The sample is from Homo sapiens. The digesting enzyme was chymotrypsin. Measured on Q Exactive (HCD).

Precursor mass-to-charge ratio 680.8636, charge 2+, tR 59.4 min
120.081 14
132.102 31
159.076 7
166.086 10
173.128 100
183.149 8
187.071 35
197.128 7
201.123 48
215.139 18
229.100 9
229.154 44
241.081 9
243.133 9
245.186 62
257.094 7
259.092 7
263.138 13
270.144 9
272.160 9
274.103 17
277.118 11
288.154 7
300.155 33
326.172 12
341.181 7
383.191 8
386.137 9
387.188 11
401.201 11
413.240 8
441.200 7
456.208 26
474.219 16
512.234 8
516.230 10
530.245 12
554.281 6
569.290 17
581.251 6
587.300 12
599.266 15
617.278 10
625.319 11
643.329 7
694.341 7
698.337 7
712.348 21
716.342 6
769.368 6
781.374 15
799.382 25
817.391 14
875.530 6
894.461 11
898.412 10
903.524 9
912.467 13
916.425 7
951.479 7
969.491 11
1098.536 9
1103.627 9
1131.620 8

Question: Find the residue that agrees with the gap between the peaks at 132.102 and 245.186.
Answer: Here the gap is 113.084, a match for leucine or isoleucine (L/I) with its residue mass of 113.084.

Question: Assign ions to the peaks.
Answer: 132.102: y1 +L, 245.186: y2 +I, 201.123: b2 +SI, 288.154: b3 +S, 474.219: b5 +AD, 587.300: b6 +I, 716.342: b7 +E, 817.391: b8 +T, 413.240: y4-H2O, 270.144: b3-H2O, 341.181: b4-H2O, 456.208: b5-H2O, 569.290: b6-H2O, 698.337: b7-H2O, 799.382: b8-H2O, 912.467: b9-H2O, 969.491: b10-H2O, 1098.536: b11-H2O, 173.128: a2, 159.076: internal SA, 187.071: internal AD, 197.128: internal TI-H2O, 215.139: internal TI, 243.133: internal IE, 272.160: internal ISA, 274.103: internal SAD, 300.155: internal ADI, 387.188: internal ISAD, 401.201: internal ETIG

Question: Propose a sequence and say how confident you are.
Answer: SISADIETIGEIL
Posterior probability: 99%